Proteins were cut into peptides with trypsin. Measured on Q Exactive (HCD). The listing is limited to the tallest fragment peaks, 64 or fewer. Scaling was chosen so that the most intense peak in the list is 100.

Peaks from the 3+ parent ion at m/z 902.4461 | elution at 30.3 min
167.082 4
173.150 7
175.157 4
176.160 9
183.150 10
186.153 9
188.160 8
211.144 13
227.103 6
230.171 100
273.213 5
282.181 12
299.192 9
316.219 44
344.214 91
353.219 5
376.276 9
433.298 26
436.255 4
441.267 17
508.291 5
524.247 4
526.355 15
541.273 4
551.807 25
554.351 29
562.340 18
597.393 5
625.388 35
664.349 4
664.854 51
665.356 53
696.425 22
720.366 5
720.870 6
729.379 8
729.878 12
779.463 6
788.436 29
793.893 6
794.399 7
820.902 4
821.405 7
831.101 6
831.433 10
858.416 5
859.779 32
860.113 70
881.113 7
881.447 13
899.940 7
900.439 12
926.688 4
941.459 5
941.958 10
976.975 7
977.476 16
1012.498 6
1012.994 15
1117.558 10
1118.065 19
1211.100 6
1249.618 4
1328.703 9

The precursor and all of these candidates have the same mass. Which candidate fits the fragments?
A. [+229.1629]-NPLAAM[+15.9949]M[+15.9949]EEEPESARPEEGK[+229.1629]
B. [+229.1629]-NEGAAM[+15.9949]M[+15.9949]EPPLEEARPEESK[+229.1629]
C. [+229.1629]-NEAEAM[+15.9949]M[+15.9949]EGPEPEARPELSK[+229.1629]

A, i.e. [+229.1629]-NPLAAM[+15.9949]M[+15.9949]EEEPESARPEEGK[+229.1629].

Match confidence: confident, 99%
Interpreted peaks: y1 = 376.276, y2 = 433.298, y3 = 562.340, y5 = 788.436, y7(2+) = 508.291, y8(2+) = 551.807, y10 = 1328.703, y10(2+) = 664.854, y11(2+) = 729.379, y12(2+) = 793.893, y13(2+) = 858.416, b1 = 344.214, b2 = 441.267, b3 = 554.351, b4 = 625.388, b5 = 696.425, y11-18(2+) = 720.366, y11-17(2+) = 720.870, b6-64 = 779.463, a1 = 316.219, a3 = 526.355, a4 = 597.393, prec-64(3+) = 881.113, int(PL-28) = 183.150, int(PL) = 211.144, int(EP) = 227.103, int(PLA) = 282.181, int(PLAA) = 353.219, int(PESAR) = 541.273, cleaved tag = 230.171, y10(2+) iso1 = 665.356, y11(2+) iso1 = 729.878, y12(2+) iso1 = 794.399, prec-64(3+) iso1 = 881.447